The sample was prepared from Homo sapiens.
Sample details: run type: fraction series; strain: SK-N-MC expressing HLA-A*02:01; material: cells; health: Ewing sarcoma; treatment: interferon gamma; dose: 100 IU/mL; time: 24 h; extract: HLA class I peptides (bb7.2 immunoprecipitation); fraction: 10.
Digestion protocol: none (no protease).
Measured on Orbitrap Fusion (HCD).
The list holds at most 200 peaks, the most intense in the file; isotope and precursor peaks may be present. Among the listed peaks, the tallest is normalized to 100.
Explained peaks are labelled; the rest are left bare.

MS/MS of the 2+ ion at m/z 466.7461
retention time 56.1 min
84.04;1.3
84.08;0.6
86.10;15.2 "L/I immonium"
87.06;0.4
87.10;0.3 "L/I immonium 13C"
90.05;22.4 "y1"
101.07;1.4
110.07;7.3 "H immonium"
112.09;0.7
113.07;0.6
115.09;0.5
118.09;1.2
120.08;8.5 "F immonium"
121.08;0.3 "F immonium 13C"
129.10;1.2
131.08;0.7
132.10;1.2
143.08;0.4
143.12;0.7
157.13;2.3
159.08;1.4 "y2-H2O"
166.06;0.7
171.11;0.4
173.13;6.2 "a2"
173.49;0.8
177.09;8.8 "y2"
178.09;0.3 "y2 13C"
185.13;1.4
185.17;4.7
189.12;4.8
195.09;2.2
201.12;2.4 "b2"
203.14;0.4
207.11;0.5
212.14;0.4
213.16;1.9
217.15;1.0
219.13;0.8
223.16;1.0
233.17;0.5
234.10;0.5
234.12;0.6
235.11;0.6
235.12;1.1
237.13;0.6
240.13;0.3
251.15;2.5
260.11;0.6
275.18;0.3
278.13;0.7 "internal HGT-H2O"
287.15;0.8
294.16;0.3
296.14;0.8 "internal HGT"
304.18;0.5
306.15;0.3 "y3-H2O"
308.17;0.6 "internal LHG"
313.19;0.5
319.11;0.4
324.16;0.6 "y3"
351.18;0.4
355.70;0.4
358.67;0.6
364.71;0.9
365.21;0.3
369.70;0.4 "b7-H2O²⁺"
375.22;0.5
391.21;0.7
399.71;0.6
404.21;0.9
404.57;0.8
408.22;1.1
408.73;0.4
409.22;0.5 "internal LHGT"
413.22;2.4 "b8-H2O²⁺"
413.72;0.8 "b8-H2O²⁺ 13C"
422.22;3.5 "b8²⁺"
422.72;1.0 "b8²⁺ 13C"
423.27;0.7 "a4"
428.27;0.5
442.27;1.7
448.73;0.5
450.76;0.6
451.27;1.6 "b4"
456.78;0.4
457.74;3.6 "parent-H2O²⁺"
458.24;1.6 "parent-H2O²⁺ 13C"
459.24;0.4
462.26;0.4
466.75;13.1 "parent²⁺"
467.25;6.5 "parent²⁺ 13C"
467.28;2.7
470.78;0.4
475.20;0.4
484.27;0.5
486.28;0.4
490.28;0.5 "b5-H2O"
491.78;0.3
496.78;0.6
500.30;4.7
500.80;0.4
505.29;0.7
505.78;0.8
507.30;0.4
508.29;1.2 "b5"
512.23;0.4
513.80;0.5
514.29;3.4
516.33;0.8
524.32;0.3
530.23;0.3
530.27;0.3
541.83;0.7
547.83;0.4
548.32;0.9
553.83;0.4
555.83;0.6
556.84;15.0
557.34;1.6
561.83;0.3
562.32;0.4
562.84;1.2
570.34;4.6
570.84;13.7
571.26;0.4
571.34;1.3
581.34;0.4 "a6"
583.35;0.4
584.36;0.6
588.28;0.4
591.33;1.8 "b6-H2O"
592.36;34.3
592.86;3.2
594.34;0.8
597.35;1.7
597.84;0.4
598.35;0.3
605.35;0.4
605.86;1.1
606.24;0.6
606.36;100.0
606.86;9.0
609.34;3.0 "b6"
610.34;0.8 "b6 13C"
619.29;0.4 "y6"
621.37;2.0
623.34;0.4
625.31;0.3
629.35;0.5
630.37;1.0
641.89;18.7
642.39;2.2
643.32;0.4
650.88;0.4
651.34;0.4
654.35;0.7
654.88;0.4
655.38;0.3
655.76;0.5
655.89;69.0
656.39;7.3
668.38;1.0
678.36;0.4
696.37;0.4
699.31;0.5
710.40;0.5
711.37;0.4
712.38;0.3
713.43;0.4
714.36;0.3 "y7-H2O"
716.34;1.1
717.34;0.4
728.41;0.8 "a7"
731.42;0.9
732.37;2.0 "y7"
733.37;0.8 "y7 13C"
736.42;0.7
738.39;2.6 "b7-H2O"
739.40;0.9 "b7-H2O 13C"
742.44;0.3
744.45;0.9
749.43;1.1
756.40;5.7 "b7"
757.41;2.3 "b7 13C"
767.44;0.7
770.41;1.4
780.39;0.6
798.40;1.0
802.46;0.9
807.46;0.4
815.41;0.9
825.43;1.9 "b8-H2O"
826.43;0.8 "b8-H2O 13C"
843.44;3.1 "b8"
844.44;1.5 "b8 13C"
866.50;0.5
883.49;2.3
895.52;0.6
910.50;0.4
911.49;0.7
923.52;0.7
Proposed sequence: SLLHGTFSA - 0.99
Modified residues: none; Chemical formula: C42H65N11O13; Precursor mass error: +1.4 ppm; Protein's organism: Homo sapiens; Neutral mass: 931.478 Da